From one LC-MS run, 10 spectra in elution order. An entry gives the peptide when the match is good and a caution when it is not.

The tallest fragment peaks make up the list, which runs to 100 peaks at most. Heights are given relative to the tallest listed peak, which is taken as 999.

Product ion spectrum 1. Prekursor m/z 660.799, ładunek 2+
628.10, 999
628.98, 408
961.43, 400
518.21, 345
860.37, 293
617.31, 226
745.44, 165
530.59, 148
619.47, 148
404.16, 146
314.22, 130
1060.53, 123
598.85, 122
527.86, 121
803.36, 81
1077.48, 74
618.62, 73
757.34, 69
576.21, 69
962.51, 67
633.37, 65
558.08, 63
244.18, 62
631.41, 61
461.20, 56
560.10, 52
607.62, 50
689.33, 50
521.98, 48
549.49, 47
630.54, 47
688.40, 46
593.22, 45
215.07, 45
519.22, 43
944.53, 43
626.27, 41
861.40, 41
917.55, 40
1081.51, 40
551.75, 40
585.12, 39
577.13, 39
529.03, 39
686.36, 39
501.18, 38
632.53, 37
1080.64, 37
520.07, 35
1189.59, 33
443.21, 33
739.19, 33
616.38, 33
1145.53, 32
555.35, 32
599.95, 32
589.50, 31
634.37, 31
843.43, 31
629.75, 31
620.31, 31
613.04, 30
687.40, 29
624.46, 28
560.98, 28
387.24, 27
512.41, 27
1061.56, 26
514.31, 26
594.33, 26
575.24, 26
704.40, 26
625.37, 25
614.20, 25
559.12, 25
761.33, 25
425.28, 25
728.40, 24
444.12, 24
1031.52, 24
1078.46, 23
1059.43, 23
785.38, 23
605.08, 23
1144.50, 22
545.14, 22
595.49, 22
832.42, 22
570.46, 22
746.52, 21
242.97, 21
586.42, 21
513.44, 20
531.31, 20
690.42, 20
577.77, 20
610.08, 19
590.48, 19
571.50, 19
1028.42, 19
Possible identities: {"MT[Formyl]VTDQVNC[Carbamidomethyl]PK": "70%", "[Formyl]-MTVTDQVNC[Carbamidomethyl]PK": "15%"}
The site of the modification is ambiguous.
Ions assigned for the leading candidate: 244.18 (y2), 404.16 (y3), 518.21 (y4), 617.31 (y5), 745.44 (y6), 860.37 (y7), 961.43 (y8), 1060.53 (y9), 530.59 (y9^2+), 1189.59 (y10), 461.20 (b4), 576.21 (b5), 704.40 (b6), 803.36 (b7), 917.55 (b8), 1077.48 (b9), 501.18 (y4-17), 443.21 (b4-18), 686.36 (b6-18), 785.38 (b7-18), 1059.43 (b9-18), 519.22 (y4 isotope), 746.52 (y6 isotope), 861.40 (y7 isotope), 962.51 (y8 isotope), 1061.56 (y9 isotope), 1078.46 (b9 isotope)

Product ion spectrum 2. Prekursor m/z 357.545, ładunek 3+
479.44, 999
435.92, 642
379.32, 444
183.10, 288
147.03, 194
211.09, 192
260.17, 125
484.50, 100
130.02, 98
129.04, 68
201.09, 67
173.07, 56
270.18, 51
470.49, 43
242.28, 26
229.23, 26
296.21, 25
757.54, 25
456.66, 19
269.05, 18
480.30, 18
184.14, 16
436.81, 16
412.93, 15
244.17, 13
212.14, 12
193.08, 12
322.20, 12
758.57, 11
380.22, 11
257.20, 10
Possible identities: {"ISLPES[Formyl]LKR": "40%", "anything else": "60%"}
Ions assigned: 757.54 (y6), 379.32 (y6^2+), 435.92 (y7^2+), 479.44 (y8^2+), 201.09 (b2), 470.49 (y8-18^2+), 183.10 (b2-18), 296.21 (b3-18), 173.07 (a2), 758.57 (y6 isotope)

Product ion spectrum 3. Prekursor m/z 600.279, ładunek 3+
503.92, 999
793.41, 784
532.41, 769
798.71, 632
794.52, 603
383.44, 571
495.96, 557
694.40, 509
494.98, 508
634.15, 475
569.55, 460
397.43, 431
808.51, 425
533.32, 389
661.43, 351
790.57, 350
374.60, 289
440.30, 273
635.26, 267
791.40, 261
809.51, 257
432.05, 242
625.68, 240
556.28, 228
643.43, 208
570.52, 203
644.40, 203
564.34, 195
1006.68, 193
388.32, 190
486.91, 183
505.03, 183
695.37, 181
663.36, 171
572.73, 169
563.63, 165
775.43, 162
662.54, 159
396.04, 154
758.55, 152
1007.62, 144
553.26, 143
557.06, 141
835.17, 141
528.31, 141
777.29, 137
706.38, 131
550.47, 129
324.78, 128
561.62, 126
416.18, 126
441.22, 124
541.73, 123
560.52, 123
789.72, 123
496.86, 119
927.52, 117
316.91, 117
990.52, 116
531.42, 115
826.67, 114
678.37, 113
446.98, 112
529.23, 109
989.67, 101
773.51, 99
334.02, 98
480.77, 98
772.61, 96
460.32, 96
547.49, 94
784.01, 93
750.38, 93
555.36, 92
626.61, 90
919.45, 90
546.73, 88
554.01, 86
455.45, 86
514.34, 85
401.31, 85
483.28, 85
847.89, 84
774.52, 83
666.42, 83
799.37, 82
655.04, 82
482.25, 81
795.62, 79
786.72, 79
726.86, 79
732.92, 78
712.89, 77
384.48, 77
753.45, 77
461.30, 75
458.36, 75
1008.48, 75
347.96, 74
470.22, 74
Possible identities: {"DSGRDYVSQ[Ammonia-loss]FEGSALGK": "70%", "anything else": "30%"}
Ions assigned: 388.32 (y4), 532.41 (y6), 661.43 (y7), 808.51 (y8), 919.45 (y9), 460.32 (y9^2+), 503.92 (y10^2+), 416.18 (b4), 694.40 (b6), 347.96 (b6^2+), 793.41 (b7), 397.43 (b7^2+), 706.38 (b13^2+), 798.71 (b15^2+), 458.36 (y5-17), 643.43 (y7-18), 775.43 (b7-18), 732.92 (b14-18^2+), 662.54 (y7 isotope), 695.37 (b6 isotope), 809.51 (y8 isotope)

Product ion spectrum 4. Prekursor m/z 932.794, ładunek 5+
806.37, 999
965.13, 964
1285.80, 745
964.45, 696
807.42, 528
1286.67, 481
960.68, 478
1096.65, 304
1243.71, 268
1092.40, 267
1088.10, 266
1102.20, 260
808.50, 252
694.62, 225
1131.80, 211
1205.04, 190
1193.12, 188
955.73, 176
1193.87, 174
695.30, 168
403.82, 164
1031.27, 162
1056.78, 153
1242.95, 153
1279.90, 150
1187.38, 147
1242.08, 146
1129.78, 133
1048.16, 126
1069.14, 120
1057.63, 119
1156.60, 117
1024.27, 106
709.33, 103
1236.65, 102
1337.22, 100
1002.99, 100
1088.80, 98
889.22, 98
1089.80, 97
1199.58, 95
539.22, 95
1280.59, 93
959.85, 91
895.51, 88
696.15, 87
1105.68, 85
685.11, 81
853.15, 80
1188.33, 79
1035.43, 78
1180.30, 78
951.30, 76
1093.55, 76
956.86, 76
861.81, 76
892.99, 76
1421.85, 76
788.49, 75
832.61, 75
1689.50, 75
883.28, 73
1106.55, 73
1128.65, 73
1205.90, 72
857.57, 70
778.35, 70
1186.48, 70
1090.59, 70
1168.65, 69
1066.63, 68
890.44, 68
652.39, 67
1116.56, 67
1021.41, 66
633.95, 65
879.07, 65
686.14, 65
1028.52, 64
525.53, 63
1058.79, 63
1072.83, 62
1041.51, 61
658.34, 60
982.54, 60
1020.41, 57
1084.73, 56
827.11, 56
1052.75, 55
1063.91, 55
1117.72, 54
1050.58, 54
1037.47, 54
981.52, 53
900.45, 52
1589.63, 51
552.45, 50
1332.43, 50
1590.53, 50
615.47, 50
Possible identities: {"MFTTAPDQVDKEDEDFQESNKMHSMN[Deamidated]GFMYGNQPGLTMC[Carbamidomethyl]K": "65%", "MFTTAPDQVDKEDEDFQESN[Deamidated]KMHSMNGFMYGNQPGLTMC[Carbamidomethyl]K": "10%", "MFTTAPDQVDKEDEDFQESNKMHSMNGFMYGN[Deamidated]QPGLTMC[Carbamidomethyl]K": "5%", "anything else": "20%"}
The site of the modification is ambiguous.
Ions assigned for the leading candidate: 539.22 (y4), 652.39 (y5), 709.33 (y6), 806.37 (y7), 403.82 (y7^2+), 1105.68 (y10), 1037.47 (y18^2+), 1063.91 (b18^2+), 1088.10 (b28^3+), 1131.80 (b29^3+), 1205.04 (b31^3+), 1242.95 (b32^3+), 1285.80 (b33^3+), 1337.22 (b35^3+), 1589.63 (b14-18), 807.42 (y7 isotope), 1590.53 (b14-18 isotope)

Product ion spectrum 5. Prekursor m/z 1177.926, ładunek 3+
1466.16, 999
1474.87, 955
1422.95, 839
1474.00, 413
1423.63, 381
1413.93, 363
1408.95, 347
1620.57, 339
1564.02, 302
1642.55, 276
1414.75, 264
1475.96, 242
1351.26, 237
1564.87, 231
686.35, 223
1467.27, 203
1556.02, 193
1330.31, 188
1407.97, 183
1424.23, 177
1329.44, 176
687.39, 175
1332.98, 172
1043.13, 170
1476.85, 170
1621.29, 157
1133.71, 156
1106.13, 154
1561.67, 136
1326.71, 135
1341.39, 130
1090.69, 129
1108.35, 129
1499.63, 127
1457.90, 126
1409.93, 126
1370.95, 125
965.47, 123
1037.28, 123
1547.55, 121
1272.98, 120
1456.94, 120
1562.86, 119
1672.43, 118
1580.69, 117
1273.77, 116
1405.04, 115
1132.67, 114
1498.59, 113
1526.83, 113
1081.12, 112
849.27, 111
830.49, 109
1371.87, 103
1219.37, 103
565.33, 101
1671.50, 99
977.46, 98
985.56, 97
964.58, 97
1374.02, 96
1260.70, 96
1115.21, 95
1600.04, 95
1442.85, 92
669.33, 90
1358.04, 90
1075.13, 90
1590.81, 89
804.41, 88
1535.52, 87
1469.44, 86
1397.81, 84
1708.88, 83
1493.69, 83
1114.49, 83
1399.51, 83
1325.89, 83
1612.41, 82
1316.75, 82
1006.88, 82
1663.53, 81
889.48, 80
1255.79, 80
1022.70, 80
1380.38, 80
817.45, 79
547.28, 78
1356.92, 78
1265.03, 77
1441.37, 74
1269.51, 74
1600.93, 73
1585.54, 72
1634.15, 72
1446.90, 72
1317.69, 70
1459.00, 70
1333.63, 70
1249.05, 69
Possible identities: {"TIHDLHLFIENIDFNKSGSSTASWIQNVDTK selected as M+1": "85%", "TIHDLHLFIEN[Deamidated]IDFNKSGSSTASWIQNVDTK": "5%"}
Deamidation and a 13C precursor both add about 1 Da.
Ions assigned for the leading candidate: 817.45 (y7), 1493.69 (y14), 1580.69 (y15), 1043.13 (y19^2+), 1351.26 (y24^2+), 1407.97 (y25^2+), 830.49 (b7), 977.46 (b8), 1333.63 (b11), 1446.90 (b12), 1561.67 (b13), 1265.03 (b23^2+), 1358.04 (b24^2+), 1413.93 (b25^2+), 1535.52 (b27^2+), 1642.55 (b29^2+), 686.35 (y6-18), 985.56 (y18^2+ or y8-18), 1090.69 (b9 or y9), 1708.88 (y16 or b14), 1562.86 (b13 isotope)

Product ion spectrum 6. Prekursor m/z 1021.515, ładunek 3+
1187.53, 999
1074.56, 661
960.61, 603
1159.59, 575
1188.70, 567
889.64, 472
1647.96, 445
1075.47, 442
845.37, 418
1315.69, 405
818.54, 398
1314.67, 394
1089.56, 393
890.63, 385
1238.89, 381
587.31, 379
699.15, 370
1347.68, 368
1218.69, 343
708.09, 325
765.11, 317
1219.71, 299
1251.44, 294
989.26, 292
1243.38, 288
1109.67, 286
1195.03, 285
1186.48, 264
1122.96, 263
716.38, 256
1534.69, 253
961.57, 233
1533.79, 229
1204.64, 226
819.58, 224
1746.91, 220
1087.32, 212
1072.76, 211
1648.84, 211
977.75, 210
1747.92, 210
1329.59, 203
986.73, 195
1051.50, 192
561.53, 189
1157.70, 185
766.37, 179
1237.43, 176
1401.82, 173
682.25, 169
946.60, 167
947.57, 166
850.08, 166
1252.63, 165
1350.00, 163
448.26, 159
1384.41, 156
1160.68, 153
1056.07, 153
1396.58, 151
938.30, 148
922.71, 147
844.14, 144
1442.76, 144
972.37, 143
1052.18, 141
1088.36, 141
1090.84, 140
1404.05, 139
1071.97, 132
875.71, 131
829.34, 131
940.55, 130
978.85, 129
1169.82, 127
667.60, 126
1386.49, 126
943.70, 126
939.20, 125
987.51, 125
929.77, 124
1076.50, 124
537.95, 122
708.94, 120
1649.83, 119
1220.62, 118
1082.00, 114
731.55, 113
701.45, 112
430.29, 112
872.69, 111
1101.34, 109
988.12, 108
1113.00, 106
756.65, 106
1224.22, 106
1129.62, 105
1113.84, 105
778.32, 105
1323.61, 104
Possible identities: {"VRESDEETQIKVN[Deamidated]WEEEAASGLLTSLK": "90%"}
Ions assigned: 448.26 (y4), 561.53 (y5), 731.55 (y7), 818.54 (y8), 889.64 (y9), 960.61 (y10), 1089.56 (y11), 1218.69 (y12), 1347.68 (y13), 1533.79 (y14), 1109.67 (y20^2+), 1238.89 (y22^2+), 587.31 (b5), 716.38 (b6), 845.37 (b7), 1074.56 (b9), 537.95 (b9^2+), 1187.53 (b10), 1315.69 (b11), 708.09 (b12^2+), 765.11 (b13^2+), 1052.18 (b17^2+), 1122.96 (b19^2+), 1195.03 (b21^2+), 430.29 (y4-18), 1157.70 (b20-18^2+), 1159.59 (a10), 819.58 (y8 isotope), 961.57 (y10 isotope), 1075.47 (b9 isotope), 1188.70 (b10 isotope), 1219.71 (y12 isotope), 1534.69 (y14 isotope)

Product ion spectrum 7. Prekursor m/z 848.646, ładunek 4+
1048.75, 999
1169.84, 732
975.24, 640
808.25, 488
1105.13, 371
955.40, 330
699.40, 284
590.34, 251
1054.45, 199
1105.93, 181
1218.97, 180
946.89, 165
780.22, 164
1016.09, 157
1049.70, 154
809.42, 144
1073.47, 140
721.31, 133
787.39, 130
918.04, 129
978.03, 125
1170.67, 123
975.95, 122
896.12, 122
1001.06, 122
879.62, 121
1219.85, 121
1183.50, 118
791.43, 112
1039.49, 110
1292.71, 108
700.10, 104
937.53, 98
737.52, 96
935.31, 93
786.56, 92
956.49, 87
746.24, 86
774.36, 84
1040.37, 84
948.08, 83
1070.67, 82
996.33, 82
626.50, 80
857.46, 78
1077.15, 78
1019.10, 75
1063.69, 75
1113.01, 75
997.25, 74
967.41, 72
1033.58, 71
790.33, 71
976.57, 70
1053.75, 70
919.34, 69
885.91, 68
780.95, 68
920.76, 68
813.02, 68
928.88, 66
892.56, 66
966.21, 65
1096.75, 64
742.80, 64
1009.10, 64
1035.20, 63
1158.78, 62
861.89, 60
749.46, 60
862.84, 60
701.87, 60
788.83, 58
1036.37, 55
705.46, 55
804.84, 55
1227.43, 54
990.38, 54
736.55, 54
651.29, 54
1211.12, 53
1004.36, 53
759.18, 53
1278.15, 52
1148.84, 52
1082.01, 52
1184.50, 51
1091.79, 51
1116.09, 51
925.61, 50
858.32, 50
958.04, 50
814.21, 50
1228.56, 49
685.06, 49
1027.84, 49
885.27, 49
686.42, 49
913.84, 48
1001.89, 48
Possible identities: {"GRFPLYNLGFGHNVDFNFLEVM[Oxidation]SMENN[Deamidated]GR": "80%", "GRFPLYNLGFGHNVDFNFLEVM[Oxidation]SMEN[Deamidated]NGR": "15%"}
The site of the modification is ambiguous.
Ions assigned for the leading candidate: 590.34 (y5), 721.31 (y6), 808.25 (y7), 955.40 (y8), 1054.45 (y9), 1183.50 (y10), 787.39 (b14^2+), 918.04 (b16^2+), 975.24 (b17^2+), 1048.75 (b18^2+), 1105.13 (b19^2+), 1169.84 (b20^2+), 1292.71 (b22^2+), 790.33 (y7-18), 1039.49 (b18-18^2+), 809.42 (y7 isotope), 956.49 (y8 isotope), 1184.50 (y10 isotope)

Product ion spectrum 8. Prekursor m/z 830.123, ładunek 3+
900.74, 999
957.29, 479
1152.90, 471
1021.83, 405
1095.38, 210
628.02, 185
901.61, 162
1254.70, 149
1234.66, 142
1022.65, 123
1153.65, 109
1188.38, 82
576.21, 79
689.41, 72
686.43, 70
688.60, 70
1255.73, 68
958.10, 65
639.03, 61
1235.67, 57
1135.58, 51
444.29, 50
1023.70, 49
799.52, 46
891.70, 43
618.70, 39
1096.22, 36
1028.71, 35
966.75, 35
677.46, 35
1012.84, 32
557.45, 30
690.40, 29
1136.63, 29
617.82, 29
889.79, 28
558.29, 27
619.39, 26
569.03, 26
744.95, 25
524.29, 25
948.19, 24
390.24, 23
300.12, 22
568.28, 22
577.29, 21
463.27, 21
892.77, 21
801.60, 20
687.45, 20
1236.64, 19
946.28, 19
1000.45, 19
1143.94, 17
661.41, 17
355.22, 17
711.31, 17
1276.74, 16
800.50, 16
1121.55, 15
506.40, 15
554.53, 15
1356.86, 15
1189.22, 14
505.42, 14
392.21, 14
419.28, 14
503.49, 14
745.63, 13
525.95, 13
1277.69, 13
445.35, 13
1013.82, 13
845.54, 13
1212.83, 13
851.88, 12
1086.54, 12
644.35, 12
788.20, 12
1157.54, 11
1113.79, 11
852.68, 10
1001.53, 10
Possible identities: unidentified

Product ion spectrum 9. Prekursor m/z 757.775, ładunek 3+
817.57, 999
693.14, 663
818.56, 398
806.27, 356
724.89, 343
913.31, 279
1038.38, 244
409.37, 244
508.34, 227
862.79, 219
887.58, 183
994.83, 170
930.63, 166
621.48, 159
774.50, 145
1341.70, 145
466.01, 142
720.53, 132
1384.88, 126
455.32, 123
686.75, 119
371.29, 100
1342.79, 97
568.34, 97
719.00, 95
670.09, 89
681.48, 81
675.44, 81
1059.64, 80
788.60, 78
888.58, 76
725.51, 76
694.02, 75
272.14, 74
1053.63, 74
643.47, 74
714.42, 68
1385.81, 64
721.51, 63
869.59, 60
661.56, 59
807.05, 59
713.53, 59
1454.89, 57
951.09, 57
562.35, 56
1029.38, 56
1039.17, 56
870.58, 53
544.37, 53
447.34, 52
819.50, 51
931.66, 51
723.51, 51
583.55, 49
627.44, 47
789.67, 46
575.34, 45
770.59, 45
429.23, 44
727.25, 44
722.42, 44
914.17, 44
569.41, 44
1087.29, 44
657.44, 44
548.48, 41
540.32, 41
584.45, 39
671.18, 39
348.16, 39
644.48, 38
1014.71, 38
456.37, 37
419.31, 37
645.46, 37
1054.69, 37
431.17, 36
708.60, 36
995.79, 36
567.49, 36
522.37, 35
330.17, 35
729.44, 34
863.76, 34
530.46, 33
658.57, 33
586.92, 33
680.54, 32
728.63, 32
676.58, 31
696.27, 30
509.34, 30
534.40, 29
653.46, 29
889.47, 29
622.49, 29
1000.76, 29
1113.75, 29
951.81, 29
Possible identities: {"VPSYTLILPS[Formyl]LELPVLHVPR": "85%", "anything else": "15%"}
Ions assigned: 272.14 (y2), 371.29 (y3), 508.34 (y4), 621.48 (y5), 720.53 (y6), 817.57 (y7), 409.37 (y7^2+), 930.63 (y8), 466.01 (y8^2+), 1059.64 (y9), 586.92 (y10^2+), 1384.88 (y12), 693.14 (y12^2+), 806.27 (y14^2+), 862.79 (y15^2+), 913.31 (y16^2+), 994.83 (y17^2+), 1038.38 (y18^2+), 724.89 (y19^3+), 447.34 (b4), 774.50 (b7), 887.58 (b8), 1341.70 (b12), 1454.89 (b13), 951.09 (b17^2+), 1000.76 (b18^2+), 429.23 (b4-18), 869.59 (b8-18), 686.75 (y18-18^3+ or y18-17^3+), 719.00 (b13-18^2+ or y19-18^3+), 509.34 (y4 isotope), 622.49 (y5 isotope), 721.51 (y6 isotope), 818.56 (y7 isotope), 888.58 (b8 isotope), 931.66 (y8 isotope), 1342.79 (b12 isotope), 1385.81 (y12 isotope)

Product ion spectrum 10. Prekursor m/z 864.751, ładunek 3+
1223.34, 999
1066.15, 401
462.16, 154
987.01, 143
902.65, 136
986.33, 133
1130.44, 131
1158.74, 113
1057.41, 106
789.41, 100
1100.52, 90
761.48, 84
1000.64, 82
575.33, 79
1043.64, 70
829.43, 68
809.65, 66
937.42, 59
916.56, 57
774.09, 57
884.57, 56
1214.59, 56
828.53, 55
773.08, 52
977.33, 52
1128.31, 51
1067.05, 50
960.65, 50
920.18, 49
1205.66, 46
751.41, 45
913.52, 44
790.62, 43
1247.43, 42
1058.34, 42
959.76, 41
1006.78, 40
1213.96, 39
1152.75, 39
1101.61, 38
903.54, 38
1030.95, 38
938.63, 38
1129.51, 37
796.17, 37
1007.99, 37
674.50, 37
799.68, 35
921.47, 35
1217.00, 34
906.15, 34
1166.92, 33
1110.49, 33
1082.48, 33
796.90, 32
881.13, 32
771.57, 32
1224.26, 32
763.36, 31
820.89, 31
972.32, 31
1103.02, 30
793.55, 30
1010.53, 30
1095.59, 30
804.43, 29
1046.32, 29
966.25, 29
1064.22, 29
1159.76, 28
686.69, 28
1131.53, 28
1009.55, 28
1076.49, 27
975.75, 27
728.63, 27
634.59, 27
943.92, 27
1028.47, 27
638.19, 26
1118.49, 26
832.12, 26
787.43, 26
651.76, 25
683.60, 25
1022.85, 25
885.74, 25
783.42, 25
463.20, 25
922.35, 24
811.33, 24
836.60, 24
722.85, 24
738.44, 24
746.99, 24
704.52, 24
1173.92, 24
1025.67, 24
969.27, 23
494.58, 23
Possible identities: {"STAAM[Oxidation]STYTGIFTDQVLS[Formyl]VLKGEE": "85%", "anything else": "15%"}
Ions assigned: 462.16 (y4), 575.33 (y5), 789.41 (y7), 829.43 (b8), 1100.52 (b11), 1066.15 (b20^2+), 1130.44 (b21^2+), 1158.74 (b22^2+), 1223.34 (b23^2+), 1000.64 (b19-18^2+), 902.65 (y8 or b17^2+), 463.20 (y4 isotope), 1101.61 (b11 isotope)

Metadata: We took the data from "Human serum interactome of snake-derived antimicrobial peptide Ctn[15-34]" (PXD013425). The biological material was derived from Homo sapiens. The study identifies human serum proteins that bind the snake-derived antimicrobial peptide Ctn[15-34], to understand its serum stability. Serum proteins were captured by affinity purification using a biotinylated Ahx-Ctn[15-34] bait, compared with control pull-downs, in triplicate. Proteolytic enzyme: trypsin. Instrument: LTQ Orbitrap Velos; fragmentation: CID. Fragment m/z values are accurate only to about 0.5.